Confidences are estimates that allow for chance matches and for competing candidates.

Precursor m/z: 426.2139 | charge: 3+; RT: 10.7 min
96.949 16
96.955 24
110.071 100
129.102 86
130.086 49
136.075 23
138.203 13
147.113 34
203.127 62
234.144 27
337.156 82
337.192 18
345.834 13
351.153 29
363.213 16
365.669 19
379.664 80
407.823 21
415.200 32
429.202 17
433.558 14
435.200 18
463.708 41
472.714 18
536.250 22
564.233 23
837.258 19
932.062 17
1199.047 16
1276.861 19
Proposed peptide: YRDEHGVSVSK (99%)
Molecular formula: C54H85N17O19 | Monoisotopic mass: 1275.6208 Da | Mass error: -0.7 ppm | Bond coverage: 7 of 10 | Observed mass: 1275.620 Da
Identified fragments: 147.113 y1+, 234.144 y2+, 435.200 b3+, 351.153 b5++, 379.664 b6++, 429.202 b7++, 472.714 b8++, 129.102 y1-H2O+, 130.086 y1-NH3+, 463.708 b8-H2O++, 110.071 immonium H, 136.075 immonium Y

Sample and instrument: Digestion enzyme: trypsin. Fragmentation type: HCD.